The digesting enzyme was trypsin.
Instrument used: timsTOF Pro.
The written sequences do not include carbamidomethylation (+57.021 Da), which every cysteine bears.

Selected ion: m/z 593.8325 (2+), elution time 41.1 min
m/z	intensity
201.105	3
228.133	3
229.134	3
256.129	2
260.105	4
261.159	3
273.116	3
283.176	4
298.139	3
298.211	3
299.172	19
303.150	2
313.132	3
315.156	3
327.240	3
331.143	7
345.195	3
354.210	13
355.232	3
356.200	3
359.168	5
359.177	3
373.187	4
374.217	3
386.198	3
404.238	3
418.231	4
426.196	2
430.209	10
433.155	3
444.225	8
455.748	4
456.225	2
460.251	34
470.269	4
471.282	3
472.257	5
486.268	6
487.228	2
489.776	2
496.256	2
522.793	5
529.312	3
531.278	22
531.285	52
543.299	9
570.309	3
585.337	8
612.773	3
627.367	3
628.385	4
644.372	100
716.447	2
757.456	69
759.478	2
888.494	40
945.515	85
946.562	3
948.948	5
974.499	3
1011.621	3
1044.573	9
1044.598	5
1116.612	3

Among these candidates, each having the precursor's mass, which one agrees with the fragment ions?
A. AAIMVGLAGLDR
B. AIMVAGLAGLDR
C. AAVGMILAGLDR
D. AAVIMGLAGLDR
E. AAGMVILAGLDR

C, which is AAVGMILAGLDR.

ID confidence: high
Ion assignments: 228.133 int AVG | 273.116 y2-NH3 | 298.211 int ILA | 299.172 b4 | 355.232 int ILAG | 359.177 int AVGM | 386.198 y3-NH3 | 430.209 b5 | 460.251 y4 | 522.793 y10^2 | 531.285 y5 | 543.299 b6 | 644.372 y6 | 757.456 y7 | 888.494 y8 | 945.515 y9 | 1044.598 y10